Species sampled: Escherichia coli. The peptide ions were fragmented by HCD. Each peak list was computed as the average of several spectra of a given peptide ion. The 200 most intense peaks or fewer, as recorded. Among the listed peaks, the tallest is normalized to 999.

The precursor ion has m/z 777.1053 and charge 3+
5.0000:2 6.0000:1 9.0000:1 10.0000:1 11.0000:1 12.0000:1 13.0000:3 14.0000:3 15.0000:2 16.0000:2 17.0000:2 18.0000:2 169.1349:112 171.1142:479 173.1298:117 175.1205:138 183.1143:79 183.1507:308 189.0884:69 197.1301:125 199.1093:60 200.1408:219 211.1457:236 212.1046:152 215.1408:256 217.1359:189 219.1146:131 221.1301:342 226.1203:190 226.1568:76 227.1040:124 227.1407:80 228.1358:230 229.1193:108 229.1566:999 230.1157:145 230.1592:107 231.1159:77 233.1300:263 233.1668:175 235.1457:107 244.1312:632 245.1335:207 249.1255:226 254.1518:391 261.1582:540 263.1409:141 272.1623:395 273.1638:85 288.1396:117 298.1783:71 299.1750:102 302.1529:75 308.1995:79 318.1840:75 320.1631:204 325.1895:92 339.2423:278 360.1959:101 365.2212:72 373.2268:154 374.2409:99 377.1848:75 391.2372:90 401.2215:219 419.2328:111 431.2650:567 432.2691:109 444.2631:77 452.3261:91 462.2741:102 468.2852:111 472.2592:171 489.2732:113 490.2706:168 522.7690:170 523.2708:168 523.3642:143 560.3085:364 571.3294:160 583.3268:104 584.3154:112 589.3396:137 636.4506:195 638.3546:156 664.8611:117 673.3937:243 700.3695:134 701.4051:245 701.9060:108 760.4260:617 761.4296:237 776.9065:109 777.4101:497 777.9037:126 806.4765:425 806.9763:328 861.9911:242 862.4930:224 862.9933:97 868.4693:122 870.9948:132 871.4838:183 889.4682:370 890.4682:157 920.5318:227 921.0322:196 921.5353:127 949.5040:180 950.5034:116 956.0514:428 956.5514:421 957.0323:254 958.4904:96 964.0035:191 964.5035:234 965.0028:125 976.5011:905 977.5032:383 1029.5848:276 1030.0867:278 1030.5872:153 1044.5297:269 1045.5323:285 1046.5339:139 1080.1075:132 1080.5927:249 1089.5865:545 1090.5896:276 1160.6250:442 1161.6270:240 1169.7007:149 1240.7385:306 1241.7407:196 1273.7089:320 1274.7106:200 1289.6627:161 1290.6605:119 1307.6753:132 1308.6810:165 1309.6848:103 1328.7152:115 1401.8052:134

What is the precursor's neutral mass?
Taking the proton mass 1.00728 off the m/z and then multiplying by 3 gives 2328.294 Da.

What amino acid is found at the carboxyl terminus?
Lysine, written K.

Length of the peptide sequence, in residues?
22 amino acid residues.

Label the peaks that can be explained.
171.1142 b2; 183.1507 int. PI-28; 197.1301 int. LT-18; 199.1093 int. EP-28; 200.1408 int. LN-28; 211.1457 int. PI; 215.1408 int. LT; 219.1146 int. FA; 221.1301 int. TF-28; 227.1040 int. EP; 228.1358 int. LN; 229.1193 int. VE; 231.1159 int. TF-18; 244.1312 y2-17; 245.1335 y2-17 isotope; 249.1255 int. TF; 254.1518 b3-18; 261.1582 y2; 272.1623 b3; 273.1638 b3 isotope; 302.1529 int. TFA-18; 318.1840 int. FAV; 320.1631 int. TFA; 339.2423 int. PIK; 374.2409 y3; 391.2372 a4; 401.2215 b4-18; 419.2328 b4; 431.2650 y4; 432.2691 y4 isotope; 452.3261 int. PIKL; 462.2741 a5; 468.2852 int. EPIK; 472.2592 b5-18; 490.2706 b5; 523.3642 int. PIKLA; 560.3085 y5; 571.3294 b6-18; 589.3396 b6; 636.4506 int. PIKLAL; 673.3937 y6; 700.3695 b7-18; 701.4051 y13^2+; 701.9060 y13^2+ isotope; 760.4260 y7; 761.4296 y7 isotope; 806.4765 y15^2+; 806.9763 y15^2+ isotope; 861.9911 y16-18^2+; 862.4930 y16-18^2+ isotope; 862.9933 y16-18^2+ 2nd isotope; 870.9948 y16^2+; 871.4838 y16^2+ isotope; 889.4682 y8; 890.4682 y8 isotope; 920.5318 y17^2+; 921.0322 y17^2+ isotope; 921.5353 y17^2+ 2nd isotope; 956.0514 y18^2+; 956.5514 y18^2+ isotope; 958.4904 y9-18; 976.5011 y9; 977.5032 y9 isotope; 1029.5848 y19^2+; 1030.0867 y19^2+ isotope; 1030.5872 y19^2+ 2nd isotope; 1080.1075 y20^2+; 1080.5927 y20^2+ isotope; 1089.5865 y10; 1090.5896 y10 isotope; 1160.6250 y11; 1161.6270 y11 isotope; 1169.7007 b11; 1240.7385 b12; 1241.7407 b12 isotope; 1273.7089 y12; 1274.7106 y12 isotope; 1401.8052 y13

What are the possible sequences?
GLTFAVEPIKLALSESLEGLNK, 0.99

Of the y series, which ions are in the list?
y2, y3, y4, y5, y6, y7, y8, y9, y10, y11, y12, y13, y15, y16, y17, y18, y19 and y20.